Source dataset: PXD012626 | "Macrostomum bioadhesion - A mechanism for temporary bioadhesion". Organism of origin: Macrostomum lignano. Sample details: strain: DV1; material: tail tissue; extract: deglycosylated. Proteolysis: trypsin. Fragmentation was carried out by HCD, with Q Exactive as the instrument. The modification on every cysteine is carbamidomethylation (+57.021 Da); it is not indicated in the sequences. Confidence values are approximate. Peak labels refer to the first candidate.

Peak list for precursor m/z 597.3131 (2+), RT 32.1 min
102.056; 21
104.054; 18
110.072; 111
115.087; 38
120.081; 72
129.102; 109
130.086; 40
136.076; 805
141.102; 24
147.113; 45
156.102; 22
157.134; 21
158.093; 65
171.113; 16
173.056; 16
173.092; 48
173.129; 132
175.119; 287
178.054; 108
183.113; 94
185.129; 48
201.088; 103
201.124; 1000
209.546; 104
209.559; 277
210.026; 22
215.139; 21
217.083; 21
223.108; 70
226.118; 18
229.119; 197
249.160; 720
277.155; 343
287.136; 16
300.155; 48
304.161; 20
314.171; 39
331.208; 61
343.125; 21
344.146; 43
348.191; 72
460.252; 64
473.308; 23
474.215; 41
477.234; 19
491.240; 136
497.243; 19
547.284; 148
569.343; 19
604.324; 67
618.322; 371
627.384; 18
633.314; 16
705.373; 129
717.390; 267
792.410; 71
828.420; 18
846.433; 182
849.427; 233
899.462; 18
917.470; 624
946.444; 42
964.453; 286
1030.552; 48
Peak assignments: 102.06 (imm. E), 136.08 (imm. Y), 157.13 (int(LA-CO)), 158.09 (y1-NH3+), 171.11 (int(VA)), 173.09 (int(AE-CO)), 175.12 (y1+), 185.13 (int(LA)), 201.09 (int(AE)), 249.16 (a2+), 277.16 (b2+), 287.14 (y2-NH3+), 300.16 (int(AEV)), 304.16 (y2+), 314.17 (int(LAE)), 348.19 (b3+), 460.25 (y4+), 477.23 (b4+), 547.28 (y5+), 618.32 (y6+), 717.39 (y7+), 828.42 (y8-H2O+), 846.43 (y8+), 899.46 (y9-H2O+), 917.47 (y9+), 1030.55 (y10+)
Possible identities:
#1 YLAEVASGVER, 99%
Mods: none
Mass error: +2.4 ppm
Matched intensity: 54%
Precursor neutral mass: 1192.612 Da
Residues the ladder does not order: G8-V9
Probably mixed in: DLDGSTICGVR [z=2] - 229.12 (b2+), 331.21 (y3+), 344.15 (b3+), 491.24 (y4+), 604.32 (y5+), 705.37 (y6+), 849.43 (y8+), 964.45 (y9+)